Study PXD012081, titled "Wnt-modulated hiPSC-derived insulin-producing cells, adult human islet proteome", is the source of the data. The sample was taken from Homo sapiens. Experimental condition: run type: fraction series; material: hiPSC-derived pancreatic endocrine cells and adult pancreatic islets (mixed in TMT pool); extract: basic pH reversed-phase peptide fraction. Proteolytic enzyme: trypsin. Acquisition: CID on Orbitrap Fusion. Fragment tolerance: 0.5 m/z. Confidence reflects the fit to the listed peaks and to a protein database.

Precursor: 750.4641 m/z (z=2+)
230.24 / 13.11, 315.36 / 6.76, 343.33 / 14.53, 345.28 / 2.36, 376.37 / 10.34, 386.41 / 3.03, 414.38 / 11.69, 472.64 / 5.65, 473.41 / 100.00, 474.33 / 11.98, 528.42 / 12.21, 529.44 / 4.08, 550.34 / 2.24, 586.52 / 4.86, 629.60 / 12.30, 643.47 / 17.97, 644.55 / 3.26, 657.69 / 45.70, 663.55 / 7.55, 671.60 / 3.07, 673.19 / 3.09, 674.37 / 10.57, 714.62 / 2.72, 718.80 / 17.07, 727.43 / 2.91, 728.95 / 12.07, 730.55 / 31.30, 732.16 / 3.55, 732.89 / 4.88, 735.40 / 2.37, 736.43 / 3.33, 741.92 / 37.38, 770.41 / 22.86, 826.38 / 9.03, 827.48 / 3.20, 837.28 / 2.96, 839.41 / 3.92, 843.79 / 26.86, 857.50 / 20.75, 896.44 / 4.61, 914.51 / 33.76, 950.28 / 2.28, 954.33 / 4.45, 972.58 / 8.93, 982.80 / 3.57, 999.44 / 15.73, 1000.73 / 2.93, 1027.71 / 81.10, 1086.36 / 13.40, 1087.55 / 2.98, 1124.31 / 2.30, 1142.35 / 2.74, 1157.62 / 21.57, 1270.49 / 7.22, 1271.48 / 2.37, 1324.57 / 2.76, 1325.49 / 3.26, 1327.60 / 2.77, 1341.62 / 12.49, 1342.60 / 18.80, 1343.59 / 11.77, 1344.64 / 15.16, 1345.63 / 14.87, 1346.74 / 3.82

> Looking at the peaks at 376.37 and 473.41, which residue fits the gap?
The gap equals 97.04 and corresponds to proline (P), which has a residue mass of 97.05.

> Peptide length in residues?
Length: 10 residues.

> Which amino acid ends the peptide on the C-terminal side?
That is lysine (K).

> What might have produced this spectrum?
(tmt)-LANELSGLPK(tmt) - firm

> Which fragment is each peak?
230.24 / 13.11 ?, 315.36 / 6.76 a1, 343.33 / 14.53 b1, 345.28 / 2.36 ?, 376.37 / 10.34 y1, 386.41 / 3.03 a2, 414.38 / 11.69 b2, 472.64 / 5.65 ?, 473.41 / 100.00 y2, 474.33 / 11.98 y2 isotope, 528.42 / 12.21 b3, 529.44 / 4.08 b3 isotope, 550.34 / 2.24 ?, 586.52 / 4.86 y3, 629.60 / 12.30 a4, 643.47 / 17.97 y4, 644.55 / 3.26 y4 isotope, 657.69 / 45.70 b4, 663.55 / 7.55 ?, 671.60 / 3.07 ?, 673.19 / 3.09 ?, 674.37 / 10.57 ?, 714.62 / 2.72 ?, 718.80 / 17.07 ?, 727.43 / 2.91 ?, 728.95 / 12.07 ?, 730.55 / 31.30 y5, 732.16 / 3.55 ?, 732.89 / 4.88 ?, 735.40 / 2.37 ?, 736.43 / 3.33 ?, 741.92 / 37.38 precursor-H2O++, 770.41 / 22.86 b5, 826.38 / 9.03 ?, 827.48 / 3.20 ?, 837.28 / 2.96 ?, 839.41 / 3.92 b6-H2O, 843.79 / 26.86 y6, 857.50 / 20.75 b6, 896.44 / 4.61 b7-H2O, 914.51 / 33.76 b7, 950.28 / 2.28 ?, 954.33 / 4.45 ?, 972.58 / 8.93 y7, 982.80 / 3.57 ?, 999.44 / 15.73 ?, 1000.73 / 2.93 ?, 1027.71 / 81.10 b8, 1086.36 / 13.40 ?, 1087.55 / 2.98 ?, 1124.31 / 2.30 ?, 1142.35 / 2.74 ?, 1157.62 / 21.57 y9, 1270.49 / 7.22 ?, 1271.48 / 2.37 ?, 1324.57 / 2.76 ?, 1325.49 / 3.26 ?, 1327.60 / 2.77 ?, 1341.62 / 12.49 ?, 1342.60 / 18.80 ?, 1343.59 / 11.77 ?, 1344.64 / 15.16 ?, 1345.63 / 14.87 ?, 1346.74 / 3.82 ?

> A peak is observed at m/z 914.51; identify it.
Ion: b7. m/z: 914.51. Corresponds to the first 7 residues (LANELSG), charge 1+.